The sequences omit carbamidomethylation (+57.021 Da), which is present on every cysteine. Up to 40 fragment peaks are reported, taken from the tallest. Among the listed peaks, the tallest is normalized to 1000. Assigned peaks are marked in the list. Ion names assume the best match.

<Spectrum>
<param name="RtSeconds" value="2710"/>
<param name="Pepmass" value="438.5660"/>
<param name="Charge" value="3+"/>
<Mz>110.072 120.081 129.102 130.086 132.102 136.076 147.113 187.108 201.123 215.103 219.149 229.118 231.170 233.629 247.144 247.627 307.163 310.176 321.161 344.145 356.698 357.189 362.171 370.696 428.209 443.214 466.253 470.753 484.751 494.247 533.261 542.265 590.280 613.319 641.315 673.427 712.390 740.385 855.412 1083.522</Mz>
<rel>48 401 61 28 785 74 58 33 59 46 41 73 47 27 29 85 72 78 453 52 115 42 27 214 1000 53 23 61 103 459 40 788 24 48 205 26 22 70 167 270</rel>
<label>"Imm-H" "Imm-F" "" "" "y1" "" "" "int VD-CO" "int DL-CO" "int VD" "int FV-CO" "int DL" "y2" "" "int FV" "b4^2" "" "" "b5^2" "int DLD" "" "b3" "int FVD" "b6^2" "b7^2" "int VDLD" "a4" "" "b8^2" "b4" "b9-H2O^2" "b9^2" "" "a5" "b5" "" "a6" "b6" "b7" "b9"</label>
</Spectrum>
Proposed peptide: RAEHFVDLDVL
Estimated confidence: 99%
Modified residues: none
Calculated mass: 1312.6776 Da
Precursor mass error: -1.0 ppm
Explained intensity: 90%
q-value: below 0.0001
From protein: DUF4936 family protein (H16_A1566, Q0KBC3)
Protein positions: 86-96
Organism: Cupriavidus necator
Residues whose order the peaks leave open: R1-E3

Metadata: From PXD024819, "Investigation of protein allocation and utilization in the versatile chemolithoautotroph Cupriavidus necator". The origin of the sample is Cupriavidus necator H16. The sample: strain: H16 (DSM 428); genome: GCA_000009285.2; material: whole cells; setting: chemostat steady state; medium: minimal medium, ammonium limitation (fructose carbon source); dilution rate: 0.20 per hour. The peptides result from digestion with trypsin. Instrument = Q Exactive HF; fragmentation = HCD.